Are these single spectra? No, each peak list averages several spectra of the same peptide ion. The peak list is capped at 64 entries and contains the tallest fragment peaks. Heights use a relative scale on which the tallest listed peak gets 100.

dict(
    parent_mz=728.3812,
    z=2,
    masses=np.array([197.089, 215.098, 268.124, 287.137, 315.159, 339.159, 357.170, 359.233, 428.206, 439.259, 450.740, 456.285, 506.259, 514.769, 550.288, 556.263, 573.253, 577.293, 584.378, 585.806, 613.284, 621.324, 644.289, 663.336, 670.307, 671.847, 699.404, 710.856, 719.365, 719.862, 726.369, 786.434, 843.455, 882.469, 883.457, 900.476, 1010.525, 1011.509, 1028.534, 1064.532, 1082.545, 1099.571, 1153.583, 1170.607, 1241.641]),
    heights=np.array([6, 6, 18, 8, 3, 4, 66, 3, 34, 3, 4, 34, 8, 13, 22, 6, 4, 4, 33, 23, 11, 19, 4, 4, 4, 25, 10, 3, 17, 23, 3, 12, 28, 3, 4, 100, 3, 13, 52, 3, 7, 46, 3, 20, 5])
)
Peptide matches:
1. (ac)-ATAAAQGGSDKPALR | near certain
Modifications: acetylation on the N-terminus
Molecular formula: C60H102N20O22
Calculated mass: 1454.7478 Da
Matched intensity: 97%
Stretches of unproven order: A13-R15
Peak assignments: 900.476 y9 | 357.170 b4 | 1028.534 y10 | 1099.571 y11 | 456.285 y4 | 428.206 b5 | 584.378 y5 | 843.455 y8 | 671.847 y14++ | 585.806 y12++ | 719.862 prec-NH3++ | 550.288 y11++ | 1170.607 y12 | 621.324 y13++ | 268.124 b3-H2O | 719.365 prec-H2O++ | 1011.509 y10-NH3 | 514.769 y10++ | 786.434 y7 | 613.284 b7 | 699.404 y6 | 506.259 y10-NH3++ | 1082.545 y11-NH3 | 556.263 b6 | 215.098 b2 | 197.089 b2-H2O | 1241.641 y13 | 450.740 y9++ | 883.457 y9-NH3 | 663.336 y14-NH3++ | 339.159 b4-H2O | 670.307 b8 | 577.293 y12-NH3++ | 315.159 int(TAAA) | 1153.583 y12-NH3 | 359.233 y3 | 1010.525 y10-H2O | 439.259 y4-NH3 | 882.469 y9-H2O

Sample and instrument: Sampled organism(s): Zea mays. Fragmentation: CID.